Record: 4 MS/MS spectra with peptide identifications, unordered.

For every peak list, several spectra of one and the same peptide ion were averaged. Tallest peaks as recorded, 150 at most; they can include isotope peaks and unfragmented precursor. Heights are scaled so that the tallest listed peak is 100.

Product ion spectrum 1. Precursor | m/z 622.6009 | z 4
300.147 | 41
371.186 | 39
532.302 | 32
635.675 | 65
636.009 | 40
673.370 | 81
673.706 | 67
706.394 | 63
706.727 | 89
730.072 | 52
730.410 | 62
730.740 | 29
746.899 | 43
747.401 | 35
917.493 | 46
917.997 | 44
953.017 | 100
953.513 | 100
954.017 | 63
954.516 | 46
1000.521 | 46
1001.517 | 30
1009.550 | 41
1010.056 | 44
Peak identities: y18²⁺+i = 953.513, y18²⁺ = 953.017, y20³⁺+i = 706.727, y19³⁺ = 673.370, y19³⁺+i = 673.706, y18³⁺ = 635.675, y18²⁺+2i = 954.017, y20³⁺ = 706.394, y21³⁺+i = 730.410, y21³⁺ = 730.072, y18²⁺+3i = 954.516, y10 = 1000.521, y17²⁺ = 917.493, y17²⁺+i = 917.997, y19²⁺+i = 1010.056, y14²⁺ = 746.899, b3 = 300.147, y19²⁺ = 1009.550, y18³⁺+i = 636.009, b4 = 371.186, y14²⁺+i = 747.401, y6 = 532.302, y10+i = 1001.517, y21³⁺+2i = 730.740
Proposed sequence: DALAVIAEVLHQVKPEEITGVAGK
Chance of being right: 90%
PTMs: none
Cleavages seen: 8 of 23

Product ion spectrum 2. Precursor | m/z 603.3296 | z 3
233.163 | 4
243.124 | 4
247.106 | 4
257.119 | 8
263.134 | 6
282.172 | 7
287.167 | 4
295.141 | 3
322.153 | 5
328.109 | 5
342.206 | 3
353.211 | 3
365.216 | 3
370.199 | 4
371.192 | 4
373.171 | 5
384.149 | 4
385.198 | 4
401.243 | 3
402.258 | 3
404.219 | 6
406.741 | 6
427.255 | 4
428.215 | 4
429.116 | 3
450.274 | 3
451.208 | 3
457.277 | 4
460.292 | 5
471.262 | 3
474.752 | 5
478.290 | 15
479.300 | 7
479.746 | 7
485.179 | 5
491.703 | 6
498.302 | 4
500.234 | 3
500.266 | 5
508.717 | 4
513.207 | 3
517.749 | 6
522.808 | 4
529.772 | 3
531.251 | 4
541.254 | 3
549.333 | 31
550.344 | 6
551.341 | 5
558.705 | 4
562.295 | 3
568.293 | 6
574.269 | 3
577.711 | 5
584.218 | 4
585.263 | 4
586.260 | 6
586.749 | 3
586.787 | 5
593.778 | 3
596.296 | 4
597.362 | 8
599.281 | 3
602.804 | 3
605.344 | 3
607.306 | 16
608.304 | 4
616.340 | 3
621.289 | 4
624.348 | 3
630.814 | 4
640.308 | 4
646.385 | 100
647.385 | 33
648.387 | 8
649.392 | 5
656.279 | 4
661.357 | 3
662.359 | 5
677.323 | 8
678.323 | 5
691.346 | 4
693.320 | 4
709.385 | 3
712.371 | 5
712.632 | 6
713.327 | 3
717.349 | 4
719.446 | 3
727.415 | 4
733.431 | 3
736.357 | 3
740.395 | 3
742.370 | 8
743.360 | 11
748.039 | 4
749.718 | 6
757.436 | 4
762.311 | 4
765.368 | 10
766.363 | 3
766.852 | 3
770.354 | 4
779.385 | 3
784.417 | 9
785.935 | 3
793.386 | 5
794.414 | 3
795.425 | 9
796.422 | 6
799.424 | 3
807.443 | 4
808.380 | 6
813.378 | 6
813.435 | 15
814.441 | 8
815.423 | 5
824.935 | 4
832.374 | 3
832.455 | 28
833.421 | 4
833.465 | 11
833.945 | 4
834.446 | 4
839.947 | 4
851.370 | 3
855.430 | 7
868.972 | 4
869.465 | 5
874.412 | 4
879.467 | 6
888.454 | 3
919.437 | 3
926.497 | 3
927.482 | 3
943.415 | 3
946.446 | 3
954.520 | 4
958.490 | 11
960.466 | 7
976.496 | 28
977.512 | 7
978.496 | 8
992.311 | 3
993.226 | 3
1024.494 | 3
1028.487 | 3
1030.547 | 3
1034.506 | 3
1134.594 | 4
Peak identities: y6 = 646.385, y6+i = 647.385, y5 = 549.333, y7 = 832.455, b9 = 976.496, b8 = 813.435, y4 = 478.290, y7+i = 833.465, b9-H2O = 958.490, b8-H2O = 795.425, b8+i = 814.441, y8-NH3 = 978.496, y6+2i = 648.387, b3 = 257.119, b6 = 597.362, y4+i = 479.300, b9+i = 977.512, internal PAL = 282.172, b9-H2O²⁺ = 479.746, b8-H2O+i = 796.422, y5+i = 550.344, y7-NH3 = 815.423, y15²⁺+i = 869.465, y4-H2O = 460.292, y6+3i = 649.392, y15²⁺ = 868.972, internal ANIK = 427.255, b5 = 498.302, b11-H2O²⁺ = 621.289, b4 = 370.199, y14²⁺ = 833.421, y14-NH3²⁺ = 824.935, y3 = 365.216, a4 = 342.206, b7-NH3 = 709.385
Proposed sequence: AANIKVESYWPALFAK
Chance of being right: 99%
PTMs: none
Cleavages seen: 12 of 15

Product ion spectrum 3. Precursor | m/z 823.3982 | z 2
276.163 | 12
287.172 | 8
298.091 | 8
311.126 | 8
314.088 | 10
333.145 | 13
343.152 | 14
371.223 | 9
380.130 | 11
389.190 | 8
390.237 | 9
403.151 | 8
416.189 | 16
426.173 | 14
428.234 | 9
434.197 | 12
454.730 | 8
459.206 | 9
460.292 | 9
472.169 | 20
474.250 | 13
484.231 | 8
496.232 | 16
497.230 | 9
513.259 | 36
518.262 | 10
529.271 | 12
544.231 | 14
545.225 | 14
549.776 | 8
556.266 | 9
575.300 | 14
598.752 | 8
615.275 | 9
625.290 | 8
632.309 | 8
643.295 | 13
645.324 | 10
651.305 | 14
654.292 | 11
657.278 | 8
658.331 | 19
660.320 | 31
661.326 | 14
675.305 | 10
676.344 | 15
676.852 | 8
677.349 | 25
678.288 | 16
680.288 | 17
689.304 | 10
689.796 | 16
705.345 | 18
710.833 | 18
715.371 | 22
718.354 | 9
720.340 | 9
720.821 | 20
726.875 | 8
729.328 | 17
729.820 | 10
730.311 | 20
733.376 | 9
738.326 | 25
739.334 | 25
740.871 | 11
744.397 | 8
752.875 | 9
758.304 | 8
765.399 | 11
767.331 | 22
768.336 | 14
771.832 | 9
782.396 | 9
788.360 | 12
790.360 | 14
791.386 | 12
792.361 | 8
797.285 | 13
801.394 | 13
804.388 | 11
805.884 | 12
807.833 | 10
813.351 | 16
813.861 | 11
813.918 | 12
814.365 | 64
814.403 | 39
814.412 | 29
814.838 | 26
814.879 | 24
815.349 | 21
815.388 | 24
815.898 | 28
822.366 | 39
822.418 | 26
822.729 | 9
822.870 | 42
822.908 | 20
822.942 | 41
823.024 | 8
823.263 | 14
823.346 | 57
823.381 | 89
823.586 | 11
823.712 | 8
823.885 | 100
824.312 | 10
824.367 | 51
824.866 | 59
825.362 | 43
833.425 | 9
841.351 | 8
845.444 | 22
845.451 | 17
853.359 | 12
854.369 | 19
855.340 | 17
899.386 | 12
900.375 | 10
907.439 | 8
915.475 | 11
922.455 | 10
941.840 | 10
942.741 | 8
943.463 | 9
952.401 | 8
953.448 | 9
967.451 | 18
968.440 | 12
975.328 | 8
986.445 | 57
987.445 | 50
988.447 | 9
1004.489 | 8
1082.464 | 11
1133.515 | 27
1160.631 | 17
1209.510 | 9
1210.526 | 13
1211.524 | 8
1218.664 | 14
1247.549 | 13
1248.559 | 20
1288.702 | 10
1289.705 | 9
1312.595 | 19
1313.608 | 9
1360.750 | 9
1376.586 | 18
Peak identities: precursor²⁺+i = 823.885, precursor²⁺ = 823.381, y8 = 986.445, y8+i = 987.445, precursor-H2O²⁺ = 814.403, b5 = 513.259, b6 = 660.320, precursor-NH3²⁺+2i = 815.898, y9 = 1133.515, y12²⁺ = 738.326, precursor-NH3²⁺+i = 815.388, precursor-NH3²⁺ = 814.879, y6-H2O = 658.331, y11-CH4SO = 1312.595, y11 = 1376.586, y12-H2O²⁺ = 729.328, y11-NH3²⁺ = 680.288, b5-NH3 = 496.232, y6 = 676.344, b6+i = 661.326, internal VEN = 343.152, y5 = 575.300, b6-NH3 = 643.295, y10 = 1247.549, y2 = 276.163, precursor-CH4SO²⁺ = 791.386, y8-H2O = 968.440, y12-NH3²⁺ = 729.820, y8-CH4SO = 922.455, y11-CH4SO+i = 1313.608, b5-NH3+i = 497.230, y8+2i = 988.447, y4 = 460.292, y3-H2O = 371.223, y10-H2O²⁺ = 615.275, b8-H2O = 952.401
Proposed sequence: AVVENFYM(+15.99)TDAITR
Chance of being right: 99%
PTMs: oxidation on M8
Cleavages seen: 9 of 13

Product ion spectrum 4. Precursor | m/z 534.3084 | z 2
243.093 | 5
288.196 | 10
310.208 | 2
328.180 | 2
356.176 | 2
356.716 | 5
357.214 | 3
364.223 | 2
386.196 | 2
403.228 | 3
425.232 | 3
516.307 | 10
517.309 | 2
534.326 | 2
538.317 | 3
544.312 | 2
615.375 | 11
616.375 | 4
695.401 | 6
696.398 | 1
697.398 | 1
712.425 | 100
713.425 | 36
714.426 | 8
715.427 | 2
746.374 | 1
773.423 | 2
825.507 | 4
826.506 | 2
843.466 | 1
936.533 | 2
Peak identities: y6 = 712.425, y6+i = 713.425, y5 = 615.375, y2 = 288.196, y4 = 516.307, y6+2i = 714.426, y6-NH3 = 695.401, b2 = 243.093, y6²⁺ = 356.716, y5+i = 616.375, y7 = 825.507, internal PVID = 425.232, y3 = 403.228, internal PVIDL = 538.317, y6²⁺+i = 357.214, y4+i = 517.309, a3 = 328.180, y8-H2O = 936.533, y7+i = 826.506, b3 = 356.176, y3-NH3 = 386.196, internal IPV = 310.208, y6+3i = 715.427, y6-NH3+i = 696.398
Proposed sequence: (+42.01)-AEIPVIDLR
Chance of being right: 99%
PTMs: acetylation on the N-terminus
Cleavages seen: 6 of 8

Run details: The sample analysed here came from Zea mays. Fragmentation | CID.